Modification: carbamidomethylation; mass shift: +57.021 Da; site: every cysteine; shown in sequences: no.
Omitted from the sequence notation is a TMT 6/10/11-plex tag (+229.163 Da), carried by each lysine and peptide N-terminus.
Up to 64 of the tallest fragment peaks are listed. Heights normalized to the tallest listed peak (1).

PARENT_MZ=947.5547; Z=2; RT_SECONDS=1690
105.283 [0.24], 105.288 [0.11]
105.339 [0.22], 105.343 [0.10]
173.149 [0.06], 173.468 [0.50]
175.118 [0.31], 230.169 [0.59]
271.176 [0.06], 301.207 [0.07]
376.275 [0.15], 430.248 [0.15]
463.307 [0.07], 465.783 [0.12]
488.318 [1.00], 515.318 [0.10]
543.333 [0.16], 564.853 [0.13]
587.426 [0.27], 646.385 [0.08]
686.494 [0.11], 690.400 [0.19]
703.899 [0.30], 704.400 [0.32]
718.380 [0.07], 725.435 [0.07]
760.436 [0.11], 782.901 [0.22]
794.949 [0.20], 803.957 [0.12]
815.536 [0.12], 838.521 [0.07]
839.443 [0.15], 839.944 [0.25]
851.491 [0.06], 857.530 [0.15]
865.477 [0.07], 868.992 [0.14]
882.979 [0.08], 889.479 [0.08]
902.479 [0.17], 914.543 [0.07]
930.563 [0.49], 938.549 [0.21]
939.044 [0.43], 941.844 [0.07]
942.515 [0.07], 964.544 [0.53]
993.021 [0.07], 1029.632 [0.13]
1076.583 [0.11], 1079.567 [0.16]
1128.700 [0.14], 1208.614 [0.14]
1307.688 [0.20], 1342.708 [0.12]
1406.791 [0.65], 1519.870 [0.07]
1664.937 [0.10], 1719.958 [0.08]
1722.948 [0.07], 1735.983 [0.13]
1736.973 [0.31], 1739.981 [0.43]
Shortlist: {"KVEDVVYDLSLR": 0.99}
Modified residues: only the fixed ones
Calculated mass: 1893.0977 Da
Bonds covered: 11 of 11
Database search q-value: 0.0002
Protein: Putative sequence-specific DNA binding protein (CTHT_0052830, G0SDS6)
Residues: 218-229
Taxon: Chaetomium thermophilum
Measured neutral mass: 1893.095 Da
Residues whose order the peaks leave open: none
Fragment assignments: y4 488.32 | b8 1406.79 | cleaved tag 230.17 | y8 964.54 | b4 930.56 | precursor-NH3^2 939.04 | b8^2 iso1 704.40 | y1 175.12 | b8^2 703.90 | b1 587.43 | precursor-H2O^2 938.55 | y11 1307.69 | b10-H2O^2 794.95 | y9 1079.57 | b6 1128.70 | y10 1208.61 | b6^2 564.85 | b5 1029.63 | b10^2 803.96 | b3 815.54 | b9^2 760.44 | b2 686.49 | b7^2 646.39 | b9 1519.87 | y7 865.48 | y2-NH3 271.18 | b11-H2O^2 851.49

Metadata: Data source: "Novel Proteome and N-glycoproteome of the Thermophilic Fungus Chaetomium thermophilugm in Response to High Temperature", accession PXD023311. The sample originates from Thermochaetoides thermophila. Conditions of this sample: strain: CGMCC 3.17990; material: mycelium; medium: CCM medium; time: 3 days growth; temperature: 30, 50 and 55 °C mixed in one TMT set; fraction: 3. Protein digestion was performed with trypsin. Instrument and fragmentation method: Q Exactive Plus, HCD.